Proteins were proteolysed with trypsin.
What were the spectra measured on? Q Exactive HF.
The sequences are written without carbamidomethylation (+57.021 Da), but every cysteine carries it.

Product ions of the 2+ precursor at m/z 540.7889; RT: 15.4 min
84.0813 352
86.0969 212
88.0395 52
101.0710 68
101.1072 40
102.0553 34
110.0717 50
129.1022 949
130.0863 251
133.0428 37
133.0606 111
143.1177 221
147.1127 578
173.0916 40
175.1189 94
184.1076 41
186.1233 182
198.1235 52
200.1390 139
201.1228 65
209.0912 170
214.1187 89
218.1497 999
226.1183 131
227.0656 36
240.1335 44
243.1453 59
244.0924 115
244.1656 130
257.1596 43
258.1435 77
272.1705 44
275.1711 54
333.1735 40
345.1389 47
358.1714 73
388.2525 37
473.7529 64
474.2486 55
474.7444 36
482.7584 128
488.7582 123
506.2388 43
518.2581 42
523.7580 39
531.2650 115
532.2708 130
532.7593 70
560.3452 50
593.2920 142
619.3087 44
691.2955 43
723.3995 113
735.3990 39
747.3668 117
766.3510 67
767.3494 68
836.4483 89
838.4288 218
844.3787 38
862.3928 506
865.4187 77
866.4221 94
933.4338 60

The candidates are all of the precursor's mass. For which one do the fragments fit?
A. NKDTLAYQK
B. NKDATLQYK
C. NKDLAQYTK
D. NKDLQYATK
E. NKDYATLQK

The answer is E. Matched fragment ions of the b and y series: 6 for A, 5 for B, 5 for C, 5 for D and 8 for E.

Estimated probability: 99%
Identified fragments:
147.1127: y1
275.1711: y2
388.2525: y3
560.3452: y5
723.3995: y6
838.4288: y7
243.1453: b2
358.1714: b3
129.1022: y1-H2O
130.0863: y1-NH3
257.1596: y2-H2O
258.1435: y2-NH3
226.1183: b2-NH3
532.2708: parent-NH3++
84.0813: imm. K-NH3
86.0969: imm. L/I
88.0395: imm. D
101.0710: imm. Q
101.1072: imm. K